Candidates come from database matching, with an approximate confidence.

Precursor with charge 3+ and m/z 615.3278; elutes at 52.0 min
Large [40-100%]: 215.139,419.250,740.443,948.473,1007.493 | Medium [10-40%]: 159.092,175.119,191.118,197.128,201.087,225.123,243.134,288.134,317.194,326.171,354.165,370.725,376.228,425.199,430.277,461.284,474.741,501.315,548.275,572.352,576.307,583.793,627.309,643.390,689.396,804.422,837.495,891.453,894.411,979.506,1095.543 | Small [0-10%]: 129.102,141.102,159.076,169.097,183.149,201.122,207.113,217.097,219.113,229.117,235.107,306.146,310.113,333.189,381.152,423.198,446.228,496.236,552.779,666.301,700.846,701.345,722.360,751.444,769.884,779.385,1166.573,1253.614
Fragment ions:
* 175.12 = y1
* 317.19 = y3
* 430.28 = y4
* 501.32 = y5
* 572.35 = y6
* 643.39 = y7
* 740.44 = y8
* 370.73 = y8++
* 837.50 = y9
* 419.25 = y9++
* 229.12 = b2
* 722.36 = b6
* 779.39 = b7
* 894.41 = b8
* 1007.49 = b9
* 552.78 = b10++
* 201.12 = a2
* 979.51 = a9
* 310.11 = internal-HGD
* 326.17 = internal-DLP
* 381.15 = internal-AHGD
* 423.20 = internal-HGDL
* 159.09 = imm. W
Peptide: LDVWAHGDLPPAAALAAR - 90%
Mods: none
Chemical formula: C84H130N24O23
Calculated monoisotopic mass: 1842.9741 Da
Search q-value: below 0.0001
Taxon: Frankia alni
Precursor neutral mass: 1842.962 Da
Probable second peptide in the scan: ELEAFSAFGSDLDKASR (3+, m/z 614.97): b2 243.13, y3 333.19, y4 461.28, y5 576.31, y6 689.40, y7 804.42, y8 891.45, y9 948.47, y10 1095.54, y12 1253.61

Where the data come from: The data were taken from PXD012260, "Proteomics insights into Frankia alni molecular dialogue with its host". In terms of species, the sample is from Frankia alni ACN14a. The sample: strain: ACN14a. The protease used was trypsin. Instrument = Q Exactive.